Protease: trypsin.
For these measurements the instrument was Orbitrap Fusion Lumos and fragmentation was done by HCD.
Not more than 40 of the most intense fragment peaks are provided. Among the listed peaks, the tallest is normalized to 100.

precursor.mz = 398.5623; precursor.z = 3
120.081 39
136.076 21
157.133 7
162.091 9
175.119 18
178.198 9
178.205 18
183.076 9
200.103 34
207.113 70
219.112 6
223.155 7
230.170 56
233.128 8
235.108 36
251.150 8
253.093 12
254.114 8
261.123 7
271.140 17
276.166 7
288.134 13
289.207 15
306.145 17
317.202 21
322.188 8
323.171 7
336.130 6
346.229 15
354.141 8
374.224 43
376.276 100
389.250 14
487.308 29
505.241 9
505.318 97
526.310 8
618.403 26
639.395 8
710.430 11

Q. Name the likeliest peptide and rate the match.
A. SFAQAAIEK(+229.16), firm, 99%

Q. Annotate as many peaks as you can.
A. 376.276 [y(1)], 505.318 [y(2)], 618.403 [y(3)], 235.108 [b(2)], 306.145 [b(3)], 505.241 [b(5)], 487.308 [y(2)-H2O], 288.134 [b(3)-H2O], 207.113 [a(2)], 200.103 [int AQ], 219.112 [int FA], 271.140 [int AQA], 120.081 [Imm-F], 230.170 [tag ion]

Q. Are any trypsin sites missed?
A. No missed cleavages.